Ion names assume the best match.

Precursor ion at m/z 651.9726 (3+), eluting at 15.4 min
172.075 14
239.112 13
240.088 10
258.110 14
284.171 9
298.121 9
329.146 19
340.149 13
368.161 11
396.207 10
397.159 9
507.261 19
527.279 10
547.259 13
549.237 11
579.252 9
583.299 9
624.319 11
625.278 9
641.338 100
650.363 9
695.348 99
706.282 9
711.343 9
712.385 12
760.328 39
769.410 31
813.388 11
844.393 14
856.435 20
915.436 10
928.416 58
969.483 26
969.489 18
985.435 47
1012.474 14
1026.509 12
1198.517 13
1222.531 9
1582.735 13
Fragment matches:
641.338 y7
712.385 y8 +A
769.410 y9 +G
856.435 y10 +S
969.483 y11 +P[Oxidation]
1026.509 y12 +G
760.328 b8
928.416 b10 +PA
985.435 b11 +G
624.319 y7-NH3
695.348 y8-NH3
258.110 internal GP[Oxidation]S
329.146 internal AGP[Oxidation]S
Proposed peptide: SGDRGETGPAGP[Oxidation]SGAP[Oxidation]GPAGAR - 35%

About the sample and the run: The analysed material came from Mus musculus. The protease here was trypsin. Instrument used: impact II.